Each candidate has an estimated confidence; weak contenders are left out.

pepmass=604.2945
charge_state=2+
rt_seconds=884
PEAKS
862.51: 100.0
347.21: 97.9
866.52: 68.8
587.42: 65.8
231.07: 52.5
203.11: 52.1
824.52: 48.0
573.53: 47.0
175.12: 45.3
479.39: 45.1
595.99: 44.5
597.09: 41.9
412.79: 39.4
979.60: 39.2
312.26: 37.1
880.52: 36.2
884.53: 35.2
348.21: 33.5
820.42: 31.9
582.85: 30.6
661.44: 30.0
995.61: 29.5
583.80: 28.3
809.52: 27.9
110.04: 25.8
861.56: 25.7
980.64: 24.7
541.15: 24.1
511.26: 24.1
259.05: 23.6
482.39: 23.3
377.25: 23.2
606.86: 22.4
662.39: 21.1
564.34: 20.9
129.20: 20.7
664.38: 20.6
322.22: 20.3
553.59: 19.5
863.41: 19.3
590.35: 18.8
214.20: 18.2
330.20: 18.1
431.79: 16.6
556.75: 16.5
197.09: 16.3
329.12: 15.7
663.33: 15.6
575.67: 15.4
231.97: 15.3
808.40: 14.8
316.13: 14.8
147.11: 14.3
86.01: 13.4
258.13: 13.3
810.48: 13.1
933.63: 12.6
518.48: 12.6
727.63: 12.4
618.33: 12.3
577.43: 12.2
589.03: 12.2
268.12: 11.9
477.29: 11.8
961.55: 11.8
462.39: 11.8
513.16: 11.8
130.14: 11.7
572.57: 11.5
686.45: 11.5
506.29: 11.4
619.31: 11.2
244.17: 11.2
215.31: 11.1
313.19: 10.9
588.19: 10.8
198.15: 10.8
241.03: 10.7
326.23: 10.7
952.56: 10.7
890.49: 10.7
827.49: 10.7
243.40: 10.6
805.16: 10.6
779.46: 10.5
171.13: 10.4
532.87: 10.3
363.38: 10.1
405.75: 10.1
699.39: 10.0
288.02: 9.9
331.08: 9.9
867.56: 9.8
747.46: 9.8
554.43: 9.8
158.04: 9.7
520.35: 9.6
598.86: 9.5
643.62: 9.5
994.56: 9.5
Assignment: GRDAFAQDATR
Assignment confidence: confident, 99%
Molecular formula: C49H78N18O18
Matched intensity: 14%
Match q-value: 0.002
Protein match: Uncharacterized protein (TGME49_235380, S8EZW4)
Location: 205-215
Organism: Toxoplasma gondii
Order taken from the database: G1-R2, A9-T10
Ion assignments: y3 = 347.21; y1 = 175.12; y6 = 661.44; y5 = 590.35; b2 = 214.20; y3-NH3 = 330.20; b2-NH3 = 197.09; b3 = 329.12; y7 = 808.40; b6 = 618.33; y4 = 462.39; y9 = 994.56

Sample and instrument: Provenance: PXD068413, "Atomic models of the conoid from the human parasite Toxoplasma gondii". Organism(s): Toxoplasma gondii. Peptides were produced with trypsin as the protease. Recorded on Orbitrap Eclipse. Low-resolution MS/MS; allow 0.5 m/z on fragment masses.